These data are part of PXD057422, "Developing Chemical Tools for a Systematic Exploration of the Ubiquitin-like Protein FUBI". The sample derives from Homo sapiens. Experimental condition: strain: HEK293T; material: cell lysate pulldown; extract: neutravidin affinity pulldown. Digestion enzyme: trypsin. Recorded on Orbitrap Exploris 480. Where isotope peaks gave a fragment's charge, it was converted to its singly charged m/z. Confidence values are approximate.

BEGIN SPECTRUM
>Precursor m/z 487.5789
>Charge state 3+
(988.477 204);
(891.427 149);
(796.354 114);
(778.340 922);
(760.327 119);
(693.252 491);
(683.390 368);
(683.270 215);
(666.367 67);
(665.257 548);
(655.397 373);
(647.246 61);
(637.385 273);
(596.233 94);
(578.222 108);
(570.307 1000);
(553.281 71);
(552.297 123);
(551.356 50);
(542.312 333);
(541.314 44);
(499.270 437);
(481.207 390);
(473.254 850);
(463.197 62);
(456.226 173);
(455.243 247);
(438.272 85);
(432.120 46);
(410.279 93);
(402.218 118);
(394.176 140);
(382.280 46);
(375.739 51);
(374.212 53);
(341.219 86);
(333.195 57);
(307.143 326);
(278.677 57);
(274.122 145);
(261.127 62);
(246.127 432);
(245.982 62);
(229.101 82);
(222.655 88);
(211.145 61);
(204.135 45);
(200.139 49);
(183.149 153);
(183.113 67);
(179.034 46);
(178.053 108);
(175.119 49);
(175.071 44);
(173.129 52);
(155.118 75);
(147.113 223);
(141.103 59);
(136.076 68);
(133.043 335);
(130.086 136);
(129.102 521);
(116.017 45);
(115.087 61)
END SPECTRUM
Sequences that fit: unassigned